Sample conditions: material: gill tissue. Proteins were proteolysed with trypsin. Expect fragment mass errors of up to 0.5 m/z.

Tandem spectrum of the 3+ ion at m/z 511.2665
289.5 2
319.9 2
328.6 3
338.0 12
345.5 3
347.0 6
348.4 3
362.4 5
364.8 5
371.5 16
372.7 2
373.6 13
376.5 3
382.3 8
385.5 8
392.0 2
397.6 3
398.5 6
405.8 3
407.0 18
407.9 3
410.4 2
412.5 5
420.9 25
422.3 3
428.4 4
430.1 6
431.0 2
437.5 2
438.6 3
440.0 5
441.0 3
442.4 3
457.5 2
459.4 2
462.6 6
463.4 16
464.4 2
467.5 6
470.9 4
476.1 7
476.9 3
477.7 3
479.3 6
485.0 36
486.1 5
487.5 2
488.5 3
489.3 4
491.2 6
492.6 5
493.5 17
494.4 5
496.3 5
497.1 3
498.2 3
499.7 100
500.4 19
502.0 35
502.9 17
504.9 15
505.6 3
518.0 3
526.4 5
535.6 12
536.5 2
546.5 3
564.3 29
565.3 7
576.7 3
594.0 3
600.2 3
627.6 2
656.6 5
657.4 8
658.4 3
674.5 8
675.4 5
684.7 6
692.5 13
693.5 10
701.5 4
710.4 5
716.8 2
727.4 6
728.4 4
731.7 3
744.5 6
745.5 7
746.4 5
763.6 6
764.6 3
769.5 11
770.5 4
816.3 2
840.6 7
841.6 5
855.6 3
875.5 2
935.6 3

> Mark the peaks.
362.4	y3 +TNK
463.4	y4 +T
564.3	y5 +T
692.5	y6 +Q
763.6	y7 +A
422.3	b4
769.5	b7 +SFL
840.6	b8 +A
420.9	b8^2
485.0	b9^2 +Q
535.6	b10^2 +T
674.5	y6-18
464.4	y4 isotope
565.3	y5 isotope
764.6	y7 isotope
770.5	b7 isotope
841.6	b8 isotope

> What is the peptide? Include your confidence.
{"LGNHSFLAQTTTNK": 0.99}